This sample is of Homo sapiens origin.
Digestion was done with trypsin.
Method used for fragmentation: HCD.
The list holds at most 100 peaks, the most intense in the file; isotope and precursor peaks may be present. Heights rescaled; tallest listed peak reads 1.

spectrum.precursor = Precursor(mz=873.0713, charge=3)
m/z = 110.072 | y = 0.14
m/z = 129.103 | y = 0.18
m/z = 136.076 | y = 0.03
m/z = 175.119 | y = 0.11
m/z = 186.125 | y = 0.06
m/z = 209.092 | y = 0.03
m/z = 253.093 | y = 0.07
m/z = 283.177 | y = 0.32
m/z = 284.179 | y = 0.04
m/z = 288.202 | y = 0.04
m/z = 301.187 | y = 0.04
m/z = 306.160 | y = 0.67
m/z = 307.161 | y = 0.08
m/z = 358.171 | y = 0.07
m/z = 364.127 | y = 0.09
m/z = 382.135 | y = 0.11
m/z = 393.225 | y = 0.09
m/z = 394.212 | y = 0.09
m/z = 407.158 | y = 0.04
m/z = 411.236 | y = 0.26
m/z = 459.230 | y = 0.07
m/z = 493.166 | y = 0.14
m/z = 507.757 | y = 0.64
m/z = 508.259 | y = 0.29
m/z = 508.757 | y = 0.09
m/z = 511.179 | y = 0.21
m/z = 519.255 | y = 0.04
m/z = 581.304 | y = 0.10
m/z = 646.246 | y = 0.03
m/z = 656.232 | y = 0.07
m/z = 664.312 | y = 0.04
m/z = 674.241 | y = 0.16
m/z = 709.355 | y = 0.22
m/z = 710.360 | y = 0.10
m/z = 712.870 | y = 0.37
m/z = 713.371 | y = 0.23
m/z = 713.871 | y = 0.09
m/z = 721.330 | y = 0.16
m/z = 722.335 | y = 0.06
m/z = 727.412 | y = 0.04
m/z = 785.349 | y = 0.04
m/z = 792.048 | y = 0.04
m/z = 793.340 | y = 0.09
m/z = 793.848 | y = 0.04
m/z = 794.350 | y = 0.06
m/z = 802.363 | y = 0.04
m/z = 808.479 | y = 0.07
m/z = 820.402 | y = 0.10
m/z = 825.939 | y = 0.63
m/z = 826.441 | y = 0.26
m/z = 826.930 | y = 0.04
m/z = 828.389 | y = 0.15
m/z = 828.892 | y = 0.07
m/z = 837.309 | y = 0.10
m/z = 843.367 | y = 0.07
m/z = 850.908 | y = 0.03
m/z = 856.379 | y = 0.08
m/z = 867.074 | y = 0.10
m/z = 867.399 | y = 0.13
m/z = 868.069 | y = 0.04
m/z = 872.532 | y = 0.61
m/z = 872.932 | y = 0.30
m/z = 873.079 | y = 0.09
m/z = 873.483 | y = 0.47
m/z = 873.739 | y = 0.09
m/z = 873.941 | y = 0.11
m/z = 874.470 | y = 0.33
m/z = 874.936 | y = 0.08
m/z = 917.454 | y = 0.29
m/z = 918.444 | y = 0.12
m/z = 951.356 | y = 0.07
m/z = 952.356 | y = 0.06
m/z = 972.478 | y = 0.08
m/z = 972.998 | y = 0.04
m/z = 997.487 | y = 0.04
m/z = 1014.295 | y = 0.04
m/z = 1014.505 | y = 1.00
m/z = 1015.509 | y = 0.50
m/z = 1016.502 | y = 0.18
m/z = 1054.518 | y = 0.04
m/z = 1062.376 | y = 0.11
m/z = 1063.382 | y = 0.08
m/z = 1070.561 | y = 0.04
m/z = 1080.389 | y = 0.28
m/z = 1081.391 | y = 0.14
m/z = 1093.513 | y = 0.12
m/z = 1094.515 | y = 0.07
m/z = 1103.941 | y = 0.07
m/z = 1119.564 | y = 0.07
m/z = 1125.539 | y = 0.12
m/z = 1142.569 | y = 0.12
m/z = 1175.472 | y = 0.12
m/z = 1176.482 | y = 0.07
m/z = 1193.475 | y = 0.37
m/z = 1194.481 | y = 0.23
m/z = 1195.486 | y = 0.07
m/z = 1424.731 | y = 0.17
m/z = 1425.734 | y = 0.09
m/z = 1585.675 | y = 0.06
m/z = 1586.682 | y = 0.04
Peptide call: EDHEYYNEIPGKQPPVGGVSDMR
Reliability: very high
Modified residues: none; Mass error: +0.2 ppm; Cleavages seen: 15 of 22; Species: Homo sapiens; Precursor neutral mass: 2616.192 Da; Order taken from the database: E1-H3, P10-K12, G18-D21
Ion assignments: 110.072 immonium H; 136.076 immonium Y; 175.119 y1; 186.125 int GK; 253.093 int DH; 283.177 int PGK; 284.179 int PGK 13C; 306.160 y2; 307.161 y2 13C; 364.127 b3-H2O; 382.135 b3; 407.158 int YNE; 411.236 int PGKQ; 459.230 y9++; 493.166 b4-H2O; 507.757 y10++; 508.259 y10++ 13C; 508.757 y10++ 13C2; 511.179 b4; 646.246 a5; 656.232 b5-H2O; 664.312 y6; 674.241 b5; 712.870 y14++; 713.371 y14++ 13C; 713.871 y14++ 13C2; 721.330 y7; 722.335 y7 13C; 793.340 b13-H2O++; 793.848 b13-H2O++ 13C; 794.350 b13-H2O++ 13C2; 802.363 b13++; 820.402 y8; 837.309 b6; 867.074 precursor-H2O+++; 917.454 y9; 951.356 b7; 952.356 b7 13C; 972.478 y18++; 997.487 y10-NH3; 1014.505 y10; 1015.509 y10 13C; 1062.376 b8-H2O; 1063.382 b8-H2O 13C; 1080.389 b8; 1081.391 b8 13C; 1125.539 y11-NH3; 1142.569 y11; 1175.472 b9-H2O; 1176.482 b9-H2O 13C; 1193.475 b9; 1194.481 b9 13C; 1195.486 b9 13C2; 1424.731 y14; 1425.734 y14 13C; 1585.675 b13-H2O; 1586.682 b13-H2O 13C